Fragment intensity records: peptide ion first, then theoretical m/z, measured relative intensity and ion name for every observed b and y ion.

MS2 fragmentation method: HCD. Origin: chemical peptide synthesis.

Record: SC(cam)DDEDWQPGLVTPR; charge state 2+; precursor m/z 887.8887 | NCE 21
248.0699; 40 b2
272.1717; 130 y2
373.2194; 300 y3
472.2878; 90 y4
478.1238; 40 b4
585.3719; 20 y5
607.1664; 40 b5
722.1934; 80 b6
739.4461; 999 y7
867.5047; 170 y8
908.2727; 120 b7
1036.3313; 330 b8
1053.5840; 90 y9
1168.6110; 60 y10
1303.4895; 30 b11
1402.5580; 150 b12
1503.6056; 60 b13
1527.7074; 70 y13

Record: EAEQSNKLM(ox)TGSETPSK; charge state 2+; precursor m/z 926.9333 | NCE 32
147.1128; 64 y1
234.1448; 64 y2
330.1296; 64 b3
331.1976; 999 y3
432.2453; 290 y4
458.1881; 64 b4
561.2878; 64 y5
648.3199; 32 y6
698.3428; 64 y13++
705.3414; 161 y7
762.3721; 193 y14++
806.3890; 161 y8
826.8934; 129 y15++
862.4120; 97 y16++
900.4421; 161 b8
953.4244; 193 y9
1047.4775; 64 b9
1066.5085; 226 y10
1148.5253; 32 b10
1194.6035; 64 y11
1308.6464; 64 y12
1395.6785; 97 y13
1421.6213; 64 b13
1522.6689; 129 b14

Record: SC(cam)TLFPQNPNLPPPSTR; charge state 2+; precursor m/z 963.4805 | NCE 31
175.1190; 20 y1
248.0699; 50 b2
349.1176; 150 b3
460.2514; 40 y4
462.2017; 100 b4
557.3042; 140 y5
609.2701; 70 b5
654.3569; 859 y6
659.3491; 220 y12++
732.8834; 120 y13++
767.4410; 40 y7
948.4244; 30 b8
978.5367; 380 y9
1092.5796; 110 y10
1220.6382; 40 y11
1272.6041; 50 b11
1317.6909; 999 y12
1464.7594; 120 y13

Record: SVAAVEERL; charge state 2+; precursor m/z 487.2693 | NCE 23
132.1019; 20 y1
187.1077; 410 b2
258.1448; 220 b3
288.2030; 40 y2
323.1819; 40 y5++
329.1819; 160 b4
394.2191; 120 y7++
417.2456; 110 y3
421.7220; 60 b8++
428.2504; 30 b5
443.7533; 10 y8++
546.2882; 280 y4
557.2930; 10 b6
645.3566; 350 y5
716.3937; 310 y6
787.4308; 999 y7
842.4366; 20 b8

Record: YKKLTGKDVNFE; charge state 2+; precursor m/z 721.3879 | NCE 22
148.0604; 30 y1
292.1656; 420 b2
295.1288; 190 y2
409.1718; 90 y3
420.2605; 130 b3
508.2402; 50 y4
517.3057; 20 b9++
533.3446; 160 b4
574.3271; 250 b10++
575.8088; 260 y10++
623.2672; 30 y5
634.3923; 140 b5
639.8563; 120 y11++
647.8613; 999 b11++
691.4138; 20 b6
751.3621; 20 y6
808.3835; 140 y7
819.5087; 80 b7
909.4312; 220 y8
934.5356; 60 b8
1022.5153; 190 y9
1033.6040; 100 b9
1147.6470; 80 b10
1150.6102; 260 y10

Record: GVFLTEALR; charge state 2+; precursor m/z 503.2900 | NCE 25
157.0972; 160 b2
175.1190; 40 y1
288.2030; 30 y2
295.1689; 10 y5++
304.1656; 400 b3
351.7109; 20 y6++
359.2401; 80 y3
417.2496; 60 b4
425.2451; 260 y7++
488.2827; 190 y4
518.2973; 30 b5
589.3304; 999 y5
702.4145; 430 y6
831.4611; 30 b8
849.4828; 440 y7

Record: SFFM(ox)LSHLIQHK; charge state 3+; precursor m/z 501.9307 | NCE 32
147.1128; 140 y1
235.1077; 360 b2
284.1717; 180 y2
382.1761; 20 b3
388.2323; 100 y6++
412.2303; 80 y3
431.7483; 100 y7++
488.2903; 180 y8++
525.3143; 170 y4
529.2115; 20 b4
561.8080; 400 y9++
635.3423; 999 y10++
638.3984; 180 y5
708.8765; 60 y11++
775.4573; 320 y6
862.4894; 210 y7
975.5734; 190 y8

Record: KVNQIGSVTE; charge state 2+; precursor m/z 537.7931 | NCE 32
148.0604; 589 y1
228.1707; 30 b2
249.1081; 999 y2
364.2085; 30 b7++
464.2665; 200 b9++
470.2722; 50 b4
583.3562; 140 b5
640.3777; 70 b6
727.4097; 280 b7
826.4781; 400 b8
927.5258; 100 b9

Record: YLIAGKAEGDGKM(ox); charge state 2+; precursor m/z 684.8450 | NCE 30
166.0532; 330 y1
277.1547; 999 b2
294.1482; 70 y2
351.1697; 200 y3
390.2387; 280 b3
454.7108; 60 y9++
461.2758; 110 b4
490.2293; 200 y10++
523.2181; 130 y5
546.7713; 609 y11++
602.3220; 60 b12++
603.3134; 170 y12++
652.2607; 120 y6
717.4294; 80 b7
723.2978; 190 y7
846.4720; 80 b8
851.3928; 60 y8
908.4142; 370 y9
979.4513; 589 y10
1018.5204; 180 b10
1092.5354; 330 y11
1203.6368; 150 b12

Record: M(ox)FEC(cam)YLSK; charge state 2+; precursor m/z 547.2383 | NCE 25
147.1128; 150 y1
234.1448; 500 y2
295.1111; 350 b2
347.2289; 170 y3
400.1864; 30 y6++
424.1537; 180 b3
473.7206; 20 y7++
510.2922; 160 y4
584.1843; 40 b4
670.3229; 519 y5
747.2477; 50 b5
799.3655; 999 y6
860.3317; 80 b6
946.4339; 320 y7

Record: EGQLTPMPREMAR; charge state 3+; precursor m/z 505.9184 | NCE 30
175.1190; 50 y1
315.1299; 40 b3
377.1966; 10 y3
380.2001; 60 y6++
445.7204; 30 y7++
494.2468; 999 y8++
544.7706; 490 y9++
601.3126; 390 y10++
665.3419; 50 y11++
693.8527; 60 y12++

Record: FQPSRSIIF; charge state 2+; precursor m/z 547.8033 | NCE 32
166.0863; 50 y1
276.1343; 160 b2
279.1703; 20 y2
410.2398; 50 y7++
465.2638; 40 b8++
703.3522; 10 b6
722.4196; 20 y6
816.4363; 50 b7
819.4723; 999 y7
929.5203; 30 b8

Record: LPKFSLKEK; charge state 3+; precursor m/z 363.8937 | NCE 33
147.1128; 440 y1
211.1441; 40 b2
276.1554; 180 y2
376.2211; 30 y6++
404.2504; 320 y3
440.2686; 230 y7++
488.7949; 220 y8++
517.3344; 150 y4
573.3395; 80 b5
604.3665; 450 y5
751.4349; 999 y6
879.5298; 330 y7